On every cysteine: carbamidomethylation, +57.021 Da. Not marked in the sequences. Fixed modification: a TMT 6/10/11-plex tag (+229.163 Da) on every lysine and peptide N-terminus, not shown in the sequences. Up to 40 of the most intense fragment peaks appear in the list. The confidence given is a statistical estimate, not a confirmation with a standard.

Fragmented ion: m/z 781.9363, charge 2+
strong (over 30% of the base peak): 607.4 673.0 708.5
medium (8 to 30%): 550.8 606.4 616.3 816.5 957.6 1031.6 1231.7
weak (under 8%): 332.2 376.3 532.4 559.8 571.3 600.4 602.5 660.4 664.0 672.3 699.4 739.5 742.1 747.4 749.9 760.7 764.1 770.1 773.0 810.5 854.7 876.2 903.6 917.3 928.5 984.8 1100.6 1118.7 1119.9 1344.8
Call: TFQPLSQSLLAE
ID confidence: 99%
Competing matches: none
Elemental formula: C68[13C]4H116N15[15N]O22 | Error: +1.7 ppm | Matched intensity: 24% | Bonds covered: 7 of 11 | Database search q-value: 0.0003 | From protein: Pentatricopeptide repeat-containing protein 2, mitochondrial (PTCD2, Q8WV60) | Neutral mass: 1561.858 Da
Peaks accounted for: 332.2 (y3), 532.4 (y5), 660.4 (y6), 747.4 (y7), 957.6 (y9), 606.4 (b3), 816.5 (b5), 903.6 (b6), 1031.6 (b7), 1118.7 (b8), 1231.7 (b9), 1344.8 (b10), 1100.6 (b8-18), 773.0 (precursor-18^2), 1119.9 (b8 iso1)

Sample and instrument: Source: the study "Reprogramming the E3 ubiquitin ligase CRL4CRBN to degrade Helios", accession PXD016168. Derived from Homo sapiens. Experimental condition: run type: fraction series; strain: Jurkat; material: cells; health: T-cell acute lymphoblastic leukemia cell line; time: 4 hours; tmt channels: vehicle (DMSO) x3, ALV1 1 µM, ALV2 1 µM; fraction: 7. Protein cleavage by trypsin. Fragmentation was carried out by CID, with Orbitrap Fusion Lumos as the instrument. MS2 resolution: low (0.5 m/z tolerance).